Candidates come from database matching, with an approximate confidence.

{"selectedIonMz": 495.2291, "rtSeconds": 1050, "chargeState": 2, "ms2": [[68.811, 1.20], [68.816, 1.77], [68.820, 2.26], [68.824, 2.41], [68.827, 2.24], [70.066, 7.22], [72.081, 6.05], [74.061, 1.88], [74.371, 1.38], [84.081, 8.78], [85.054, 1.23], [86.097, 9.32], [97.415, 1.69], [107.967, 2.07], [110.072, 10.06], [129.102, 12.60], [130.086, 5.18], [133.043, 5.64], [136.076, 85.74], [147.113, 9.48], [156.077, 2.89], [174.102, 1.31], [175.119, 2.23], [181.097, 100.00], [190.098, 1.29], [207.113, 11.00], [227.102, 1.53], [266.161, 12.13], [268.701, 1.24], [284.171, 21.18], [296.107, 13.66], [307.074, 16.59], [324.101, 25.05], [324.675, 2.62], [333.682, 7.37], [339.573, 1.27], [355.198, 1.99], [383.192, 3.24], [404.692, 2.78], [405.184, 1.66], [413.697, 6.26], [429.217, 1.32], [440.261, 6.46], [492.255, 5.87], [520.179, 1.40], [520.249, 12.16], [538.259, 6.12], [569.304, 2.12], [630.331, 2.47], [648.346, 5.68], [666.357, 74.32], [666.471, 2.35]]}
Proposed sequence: YC[Carbamidomethyl]PEGVHK
Est. probability: 0.99
Chemical formula: C43H64N12O13S; Mass error: -0.0 ppm; Intensity explained: 65%; Protein match: Serine/threonine-protein kinase VRK1 (VRK1, Q99986); Position in protein: 204-211; Organism: Homo sapiens; Measured neutral mass: 988.444 Da; Residues the ladder does not order: G5-V6
Peak assignments: 70.07 is imm(P), 72.08 is imm(V), 84.08 is imm(K-NH3), 110.07 is imm(H), 129.10 is y1-H2O, 130.09 is y1-NH3, 133.04 is imm(C(cam)), 136.08 is imm(Y), 147.11 is y1, 227.10 is int. PE, 266.16 is y2-H2O, 284.17 is y2, 296.11 is a2, 324.10 is b2, 324.68 is y6-H2O++, 333.68 is y6++, 383.19 is int. PEGV, 404.69 is y7-H2O++, 405.18 is y7-NH3++, 413.70 is y7++, 440.26 is y4, 520.25 is int. PEGVH, 569.30 is y5, 648.35 is y6-H2O, 666.36 is y6

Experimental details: The sample comes from Homo sapiens. Experimental condition: material: cord blood-derived erythroid cells; method: label-free, Q Exactive. Peptides were generated by digestion with trypsin. Dissociation method: HCD.